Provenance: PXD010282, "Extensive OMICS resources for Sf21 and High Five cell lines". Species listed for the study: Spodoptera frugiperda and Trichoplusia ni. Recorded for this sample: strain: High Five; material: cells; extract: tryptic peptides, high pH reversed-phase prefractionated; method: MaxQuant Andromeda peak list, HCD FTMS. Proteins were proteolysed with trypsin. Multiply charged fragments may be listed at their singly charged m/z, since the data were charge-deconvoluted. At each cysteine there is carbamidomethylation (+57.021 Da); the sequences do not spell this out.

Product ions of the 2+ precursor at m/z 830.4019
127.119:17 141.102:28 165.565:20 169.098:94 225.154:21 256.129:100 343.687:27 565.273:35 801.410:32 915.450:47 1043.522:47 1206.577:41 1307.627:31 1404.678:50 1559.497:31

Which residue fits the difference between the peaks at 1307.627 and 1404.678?
The two peaks differ by 97.051; this matches proline (P), residue mass 97.053.

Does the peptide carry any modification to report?
No, none.

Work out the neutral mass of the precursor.
First m/z − 1.00728, then × 2: 1658.789 Da.

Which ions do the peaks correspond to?
801.410,y7
915.450,y8
1043.522,y9
1206.577,y10
1307.627,y11
1404.678,y12
169.098,b2
256.129,b3
141.102,a2

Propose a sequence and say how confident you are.
PASPTYQNTSSLHEK [confident, 99%]

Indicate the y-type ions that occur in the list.
y7, y8, y9, y10, y11 and y12.

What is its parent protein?
Paxillin isoform X2 (LOC113506681, A0A7E5WWU4, Trichoplusia ni), residues 120 to 134 (other genes whose proteins hold it: 1).